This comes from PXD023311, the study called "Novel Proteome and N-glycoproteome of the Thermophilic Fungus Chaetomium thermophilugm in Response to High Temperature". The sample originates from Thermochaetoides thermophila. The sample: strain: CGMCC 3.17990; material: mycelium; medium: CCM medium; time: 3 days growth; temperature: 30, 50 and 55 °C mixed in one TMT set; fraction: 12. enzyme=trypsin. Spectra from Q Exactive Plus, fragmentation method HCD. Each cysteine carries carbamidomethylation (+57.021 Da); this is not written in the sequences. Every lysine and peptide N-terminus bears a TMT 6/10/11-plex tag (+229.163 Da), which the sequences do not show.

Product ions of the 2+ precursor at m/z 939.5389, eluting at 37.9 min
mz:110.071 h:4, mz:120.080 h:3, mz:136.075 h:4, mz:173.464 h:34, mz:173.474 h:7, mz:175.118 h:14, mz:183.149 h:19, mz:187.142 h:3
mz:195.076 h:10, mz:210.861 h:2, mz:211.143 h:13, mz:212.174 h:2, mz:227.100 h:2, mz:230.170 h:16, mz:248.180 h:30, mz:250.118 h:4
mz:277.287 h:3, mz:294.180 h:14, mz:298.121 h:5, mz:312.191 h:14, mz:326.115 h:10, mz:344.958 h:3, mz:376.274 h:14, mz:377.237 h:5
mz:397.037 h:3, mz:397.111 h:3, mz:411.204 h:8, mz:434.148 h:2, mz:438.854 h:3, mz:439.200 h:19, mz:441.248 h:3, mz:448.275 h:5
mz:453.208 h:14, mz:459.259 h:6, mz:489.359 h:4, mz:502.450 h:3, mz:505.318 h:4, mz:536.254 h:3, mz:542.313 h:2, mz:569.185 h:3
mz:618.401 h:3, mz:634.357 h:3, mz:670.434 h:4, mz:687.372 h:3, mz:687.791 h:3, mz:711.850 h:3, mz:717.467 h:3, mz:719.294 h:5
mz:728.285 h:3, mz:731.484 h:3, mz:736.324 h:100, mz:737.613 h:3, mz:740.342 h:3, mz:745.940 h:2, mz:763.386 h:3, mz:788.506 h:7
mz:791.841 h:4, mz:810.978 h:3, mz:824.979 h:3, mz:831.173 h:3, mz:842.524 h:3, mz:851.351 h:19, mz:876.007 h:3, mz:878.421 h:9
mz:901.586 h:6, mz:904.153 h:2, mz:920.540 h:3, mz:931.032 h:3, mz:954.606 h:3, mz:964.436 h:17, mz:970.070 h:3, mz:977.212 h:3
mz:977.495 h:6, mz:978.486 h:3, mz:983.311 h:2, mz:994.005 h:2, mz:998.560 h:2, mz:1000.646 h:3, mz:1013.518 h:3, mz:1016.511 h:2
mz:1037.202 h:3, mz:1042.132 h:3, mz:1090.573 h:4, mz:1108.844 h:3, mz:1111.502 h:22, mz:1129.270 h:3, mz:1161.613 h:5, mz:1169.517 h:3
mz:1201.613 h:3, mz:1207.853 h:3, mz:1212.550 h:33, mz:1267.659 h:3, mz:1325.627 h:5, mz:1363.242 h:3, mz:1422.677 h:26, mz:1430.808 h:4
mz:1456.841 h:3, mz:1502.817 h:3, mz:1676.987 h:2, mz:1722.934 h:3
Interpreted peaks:
  230.170 tag ion
  376.274 y1
  878.421 b5
  788.506 y5
  977.495 b6
  901.586 y6
  1161.613 b8
  377.237 b1
  448.275 b2
  1430.808 y10
  505.318 y2
  1090.573 b7
  634.357 b3
  120.080 F immonium
  931.032 precursor-NH3++
  763.386 b4
  717.467 y4
  618.401 y3
  1502.817 b11
  1000.646 y7
Possible identities:
- FAWEDVLAVLEK | strong, 90%
Molecular formula: C84[13C]8H142N16[15N]2O23 | Monoisotopic mass: 1877.0704 Da | Error: -3.8 ppm | Share of listed intensity explained: 15% | Bond coverage: 11 of 11 | Protein: 2,5-diamino-6-ribosylamino-4(3H)-pyrimidinone 5'-phosphate reductase (CTHT_0033310, G0S5K8) | Position in protein: 212-223 | Species: Chaetomium thermophilum | Precursor neutral mass: 1877.063 Da | Residues whose order the peaks leave open: none